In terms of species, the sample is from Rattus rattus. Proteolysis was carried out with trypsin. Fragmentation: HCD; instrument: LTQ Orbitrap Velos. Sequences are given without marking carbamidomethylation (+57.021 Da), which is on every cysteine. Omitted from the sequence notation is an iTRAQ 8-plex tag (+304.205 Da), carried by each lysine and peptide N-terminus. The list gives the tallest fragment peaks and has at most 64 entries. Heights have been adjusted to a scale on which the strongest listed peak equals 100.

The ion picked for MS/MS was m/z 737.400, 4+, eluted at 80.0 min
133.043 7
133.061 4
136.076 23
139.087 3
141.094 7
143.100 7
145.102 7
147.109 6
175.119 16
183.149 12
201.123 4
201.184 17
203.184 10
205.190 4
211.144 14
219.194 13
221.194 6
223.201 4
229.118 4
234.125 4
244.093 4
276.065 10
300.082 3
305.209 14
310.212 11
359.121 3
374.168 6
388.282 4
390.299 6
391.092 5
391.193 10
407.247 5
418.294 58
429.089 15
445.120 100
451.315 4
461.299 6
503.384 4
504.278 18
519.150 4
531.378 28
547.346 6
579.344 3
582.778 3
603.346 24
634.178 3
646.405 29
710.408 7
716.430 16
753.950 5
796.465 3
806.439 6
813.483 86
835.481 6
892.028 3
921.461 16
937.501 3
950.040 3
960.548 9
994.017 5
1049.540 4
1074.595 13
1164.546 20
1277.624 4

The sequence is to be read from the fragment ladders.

The precursor sits at m/z 737.400 with charge 4+, so the neutral mass is 2945.571 Da.

We read the y series from the C-terminus, starting from water plus a proton (19.018):
y1 175.119: +156.101 = R
y3 391.193: +216.074 = tentatively D + T, or E + S, order unknown
y4 504.278: +113.085 = L/I
y5 603.346: +99.068 = V
y6 716.430: +113.084 = L/I
y7 813.483: +97.053 = P
y8 960.548: +147.065 = F
y9 1074.595: +114.047 = N
Gap from the last y ion to MH+: 1871.98 = a gap (residues unknown)

Take a proton (1.007) as the start and read the b series from the N-terminus:
b1 418.294: +417.287 = L/I with the terminal +304.21
b2 531.378: +113.084 = L/I
b3 646.405: +115.027 = D
b4 806.439: +160.034 = C(+57.02)
b5 921.461: +115.022 = D
b7 1164.546: +243.085 = tentatively D + Q, or E + N, or G + W, order unknown
b8 1277.624: +113.078 = L/I

Given the precursor mass, the b ion at 1277.624 and the y ion at 1074.595 break bonds that are 595.37 apart: tentatively K(+304.21) + Y, order unknown

The steps fix LLDCD[243.085]L[595.37]NFPLVL[216.074]R, where a mass stands for residues that they leave open. Mass does not tell L from I, so L stands for either.

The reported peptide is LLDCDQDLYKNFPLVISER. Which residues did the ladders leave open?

QD weighs 243.086, for the gap of 243.085.
YK(+304.21) weighs 595.364, for the gap of 595.37.
SE weighs 216.075, for the gap of 216.074.
Whole peptide: calculated 2945.578 Da, measured 2945.571.

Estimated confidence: firm, 99%
Peak assignments: 175.119 y1+, 391.193 y3+, 504.278 y4+, 603.346 y5+, 716.430 y6+, 813.483 y7+, 407.247 y7++, 960.548 y8+, 1074.595 y9+, 753.950 y10++, 835.481 y11++, 892.028 y12++, 418.294 b1+, 531.378 b2+, 646.405 b3+, 806.439 b4+, 921.461 b5+, 1164.546 b7+, 1277.624 b8+, 994.017 b11++, 374.168 y3-NH3+, 796.465 y7-NH3+, 390.299 a1+, 503.384 a2+, 183.149 int. PL-CO, 201.123 int. IS, 211.144 int. PL, 229.118 int. LD, 244.093 int. DQ, 276.065 int. DC, 310.212 int. PLV, 359.121 int. DQD, 391.092 int. DCD, 519.150 int. DCDQ, 547.346 int. KN, 710.408 int. YKN, 133.043 imm. C(cam), 136.076 imm. Y, 305.209 whole tag